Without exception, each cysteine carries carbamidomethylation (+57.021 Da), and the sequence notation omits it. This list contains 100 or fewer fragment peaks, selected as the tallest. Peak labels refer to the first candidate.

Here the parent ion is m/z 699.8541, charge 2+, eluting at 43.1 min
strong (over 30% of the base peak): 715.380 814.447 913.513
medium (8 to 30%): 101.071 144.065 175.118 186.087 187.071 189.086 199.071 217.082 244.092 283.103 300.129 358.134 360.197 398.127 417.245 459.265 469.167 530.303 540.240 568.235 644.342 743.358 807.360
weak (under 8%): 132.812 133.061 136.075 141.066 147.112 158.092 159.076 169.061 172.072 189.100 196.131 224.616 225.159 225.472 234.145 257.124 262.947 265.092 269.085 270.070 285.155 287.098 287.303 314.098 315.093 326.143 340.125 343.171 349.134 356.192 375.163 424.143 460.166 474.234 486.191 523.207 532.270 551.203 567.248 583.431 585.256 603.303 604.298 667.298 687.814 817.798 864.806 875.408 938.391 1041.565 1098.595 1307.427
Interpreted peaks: 814.447 = y8 | 715.380 = y7 | 913.513 = y9 | 360.197 = y3 | 175.118 = y1 | 300.129 = internal-NGQ | 644.342 = y6 | 283.103 = b3-18 | 358.134 = b4 | 459.265 = y4 | 186.087 = internal-GQ | 187.071 = b2 | 568.235 = b6-17 | 101.071 = imm. Q | 469.167 = b5-17 | 530.303 = y5 | 486.191 = b5 | 287.098 = internal-DNG | 340.125 = b4-18 | 1098.595 = y11 | 285.155 = internal-GQV | 1041.565 = y10 | 159.076 = a2 | 567.248 = b6-18 | 356.192 = internal-VANA | 257.124 = internal-ANA | 585.256 = b6 | 158.092 = y1-17 | 169.061 = b2-18 | 343.171 = y3-17 | 172.072 = internal-NG | 667.298 = b7-17
Candidate sequences:
  ADNGQVVANAVGQR, high
Molecular formula: C56H95N21O21
Calculated mass: 1397.7011 Da
Mass error: -5.4 ppm
Share of listed intensity explained: 63%
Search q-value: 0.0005
Apparently also in the isolation window: DTDQMGM[Oxidation]ADIER, 2+, precursor 699.28. Ions: 217.082 = b2 | 417.245 = y3 | 460.166 = b4 | 532.270 = y4 | 603.303 = y5 | 807.360 = y7

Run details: Peptides were generated by digestion with trypsin. Instrument and fragmentation method: Q Exactive, HCD.